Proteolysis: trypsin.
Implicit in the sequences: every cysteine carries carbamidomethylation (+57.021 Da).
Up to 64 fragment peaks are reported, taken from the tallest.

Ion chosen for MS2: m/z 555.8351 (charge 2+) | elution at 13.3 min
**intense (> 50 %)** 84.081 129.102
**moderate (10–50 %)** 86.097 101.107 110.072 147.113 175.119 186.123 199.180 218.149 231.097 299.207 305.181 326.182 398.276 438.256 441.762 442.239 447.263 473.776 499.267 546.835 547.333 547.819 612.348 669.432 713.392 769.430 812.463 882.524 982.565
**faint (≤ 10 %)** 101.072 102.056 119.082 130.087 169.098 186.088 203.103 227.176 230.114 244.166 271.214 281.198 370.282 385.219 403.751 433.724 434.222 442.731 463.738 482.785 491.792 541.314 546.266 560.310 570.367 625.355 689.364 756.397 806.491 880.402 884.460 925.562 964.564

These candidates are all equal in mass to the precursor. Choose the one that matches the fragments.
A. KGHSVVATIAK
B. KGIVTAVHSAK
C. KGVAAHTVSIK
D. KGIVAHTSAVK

Option B. How many b and y ions match? 9 for A, 21 for B, 7 for C and 11 for D.

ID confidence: 0.99
Annotated peaks:
129.102: y1-H2O
84.081: imm(K-NH3)
713.392: y7
982.565: y10
812.463: y8
86.097: imm(L/I)
547.333: p-NH3^2
147.113: y1
305.181: y3
110.072: imm(H)
546.835: p-H2O^2
442.239: y4
447.263: b9^2
299.207: b3
473.776: b10-H2O^2
186.123: b2
438.256: b9-H2O^2
218.149: y2
398.276: b4
101.107: a1
612.348: y6
669.432: b7
403.751: b8^2
130.087: y1-NH3
806.491: b8
964.564: b10
482.785: b10^2
271.214: a3
491.792: y10^2
169.098: b2-NH3
541.314: y5
925.562: y9
570.367: b6
370.282: a4
281.198: b3-H2O